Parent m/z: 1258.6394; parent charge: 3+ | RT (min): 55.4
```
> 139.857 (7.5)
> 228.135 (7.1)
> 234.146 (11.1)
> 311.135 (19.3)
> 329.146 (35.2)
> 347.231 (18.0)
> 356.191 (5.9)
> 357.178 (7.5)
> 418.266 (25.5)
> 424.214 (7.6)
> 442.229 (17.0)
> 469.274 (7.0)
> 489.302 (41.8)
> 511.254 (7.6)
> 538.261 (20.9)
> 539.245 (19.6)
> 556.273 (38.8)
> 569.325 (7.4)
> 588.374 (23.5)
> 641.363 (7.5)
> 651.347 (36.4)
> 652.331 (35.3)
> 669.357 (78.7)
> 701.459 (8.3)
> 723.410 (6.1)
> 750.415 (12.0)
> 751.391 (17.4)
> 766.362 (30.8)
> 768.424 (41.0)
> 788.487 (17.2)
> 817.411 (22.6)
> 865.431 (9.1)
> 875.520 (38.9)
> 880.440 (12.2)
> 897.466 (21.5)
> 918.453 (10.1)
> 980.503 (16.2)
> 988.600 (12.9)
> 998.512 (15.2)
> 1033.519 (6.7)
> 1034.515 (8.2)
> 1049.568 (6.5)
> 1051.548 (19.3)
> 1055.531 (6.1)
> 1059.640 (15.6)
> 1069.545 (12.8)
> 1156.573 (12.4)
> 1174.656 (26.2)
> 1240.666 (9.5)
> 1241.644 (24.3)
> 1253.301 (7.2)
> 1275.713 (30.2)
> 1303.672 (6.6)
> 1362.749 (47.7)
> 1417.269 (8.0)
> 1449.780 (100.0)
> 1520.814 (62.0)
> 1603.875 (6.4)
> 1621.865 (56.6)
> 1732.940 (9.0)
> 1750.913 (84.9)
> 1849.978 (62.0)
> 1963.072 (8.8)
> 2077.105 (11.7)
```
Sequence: INEDNQEVNINFKTLSSEFKNFLALVPEEYTK
Confidence: about even, 60%
Neutral mass: 3772.896 Da
Fragment ions: 766.362 y6, 865.431 y7, 228.135 b2, 357.178 b3, 424.214 y7-H2O^2

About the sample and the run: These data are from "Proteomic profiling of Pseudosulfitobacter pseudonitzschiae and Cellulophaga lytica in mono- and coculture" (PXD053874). Species listed for the study: Cellulophaga lytica and Pseudosulfitobacter pseudonitzschiae. Proteins were proteolysed with trypsin. Which instrument and fragmentation? Orbitrap Exploris 480 and HCD.